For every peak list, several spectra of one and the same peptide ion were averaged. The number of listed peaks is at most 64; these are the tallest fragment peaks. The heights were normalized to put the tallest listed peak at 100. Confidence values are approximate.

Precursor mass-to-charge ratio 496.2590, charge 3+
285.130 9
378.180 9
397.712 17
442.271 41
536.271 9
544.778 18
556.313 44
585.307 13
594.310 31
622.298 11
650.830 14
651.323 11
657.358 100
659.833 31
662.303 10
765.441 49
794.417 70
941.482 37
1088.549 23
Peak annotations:
442.27 → y4
556.31 → y5
657.36 → y6
794.42 → y7
397.71 → y7++
941.48 → y8
1088.55 → y9
544.78 → y9++
594.31 → y10++
659.83 → y11++
585.31 → y10-H2O++
650.83 → y11-H2O++
651.32 → y11-NH3++
285.13 → FH internal
378.18 → MVF internal
622.30 → PMVFF internal
Call: APMVFFHTNPLGR
Confidence: 99%
Formula: C69H103N19O16S
Calculated mass: 1485.7551 Da

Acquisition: Taxonomy: Zea mays. Fragmentation = CID.